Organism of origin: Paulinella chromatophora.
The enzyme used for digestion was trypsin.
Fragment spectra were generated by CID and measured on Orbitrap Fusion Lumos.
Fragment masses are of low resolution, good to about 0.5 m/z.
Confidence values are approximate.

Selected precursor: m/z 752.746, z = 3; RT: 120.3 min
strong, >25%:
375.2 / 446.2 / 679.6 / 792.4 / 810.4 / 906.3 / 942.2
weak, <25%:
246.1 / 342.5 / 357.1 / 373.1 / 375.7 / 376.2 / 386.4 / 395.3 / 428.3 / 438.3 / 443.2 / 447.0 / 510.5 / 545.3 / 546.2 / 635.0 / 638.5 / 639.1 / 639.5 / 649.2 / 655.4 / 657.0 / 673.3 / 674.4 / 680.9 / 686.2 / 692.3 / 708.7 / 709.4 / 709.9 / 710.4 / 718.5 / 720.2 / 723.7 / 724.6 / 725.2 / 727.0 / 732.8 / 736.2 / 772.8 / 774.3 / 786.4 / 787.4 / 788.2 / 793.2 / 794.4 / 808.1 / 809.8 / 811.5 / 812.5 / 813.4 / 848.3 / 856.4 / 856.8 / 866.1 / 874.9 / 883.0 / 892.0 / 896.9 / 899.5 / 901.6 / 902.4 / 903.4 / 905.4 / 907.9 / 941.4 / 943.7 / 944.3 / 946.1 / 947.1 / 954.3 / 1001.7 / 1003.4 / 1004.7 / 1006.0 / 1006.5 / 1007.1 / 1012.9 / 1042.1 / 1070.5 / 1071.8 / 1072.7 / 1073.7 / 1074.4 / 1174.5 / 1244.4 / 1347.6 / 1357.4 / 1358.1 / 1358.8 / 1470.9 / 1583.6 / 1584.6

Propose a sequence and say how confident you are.
PLLNSIATPYSEALLQVAEAR - 0.99

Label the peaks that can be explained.
246.1 (y2); 375.2 (y3); 446.2 (y4); 545.3 (y5); 673.3 (y6); 786.4 (y7); 899.5 (y8); 438.3 (b4); 638.5 (b6); 709.4 (b7); 810.4 (b8); 1070.5 (b10); 679.6 (b13++); 1470.9 (b14); 736.2 (b14++); 906.3 (b17++); 941.4 (b18++); 1006.5 (b19++); 655.4 (y6-H2O); 792.4 (b8-H2O or b15++); 447.0 (y4 isotope); 546.2 (y5 isotope); 787.4 (y7 isotope); 811.5 (b8 isotope)

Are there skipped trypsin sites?
Zero missed sites.

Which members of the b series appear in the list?
b4, b6, b7, b8, b10, b13, b14, b17, b18 and b19.

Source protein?
ATP synthase subunit delta, organellar chromatophore (atpD, B1X3Y5), residues 2 to 22.

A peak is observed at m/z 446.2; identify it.
Ion y4 is the peak at m/z 446.2: the last 4 residues (AEAR), charge 1+.